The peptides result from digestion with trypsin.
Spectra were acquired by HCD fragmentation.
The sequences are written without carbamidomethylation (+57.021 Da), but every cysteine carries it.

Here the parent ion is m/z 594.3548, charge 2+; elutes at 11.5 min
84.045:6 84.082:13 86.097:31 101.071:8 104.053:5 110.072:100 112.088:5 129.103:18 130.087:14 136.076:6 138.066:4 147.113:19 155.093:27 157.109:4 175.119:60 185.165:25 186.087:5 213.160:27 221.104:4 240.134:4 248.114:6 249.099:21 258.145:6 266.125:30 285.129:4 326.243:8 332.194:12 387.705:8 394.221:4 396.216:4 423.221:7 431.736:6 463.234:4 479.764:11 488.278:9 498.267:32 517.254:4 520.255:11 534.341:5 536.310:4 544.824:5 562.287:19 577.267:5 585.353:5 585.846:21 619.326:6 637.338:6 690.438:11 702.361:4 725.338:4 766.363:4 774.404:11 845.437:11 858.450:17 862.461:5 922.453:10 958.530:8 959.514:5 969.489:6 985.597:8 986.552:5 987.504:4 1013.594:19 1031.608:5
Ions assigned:
  84.045 imm. E-H2O
  86.097 imm. L/I
  110.072 imm. H
  112.088 imm. R-NH3
  157.109 y1-H2O
  175.119 y1
  185.165 a2
  213.160 b2
  326.243 b3
  387.705 y6-NH3++
  396.216 y6++
  423.221 y7-NH3++
  431.736 y7++
  479.764 y8-NH3++
  488.278 y8++
  498.267 y4
  534.341 b5
  536.310 y9-NH3++
  544.824 y9++
  585.353 prec-H2O++
  585.846 prec-NH3++
  637.338 y5-NH3
  690.438 b6
  774.404 y6-NH3
  845.437 y7-NH3
  862.461 y7
  958.530 y8-NH3
  985.597 a9
  1013.594 b9
Rank 1: VLIAHRPPER, 99%
Modified residues: none | Precursor error: +1.3 ppm | Bond coverage: 7 of 9 | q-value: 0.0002 | Precursor neutral mass: 1186.695 Da | Order taken from the database: P7-E9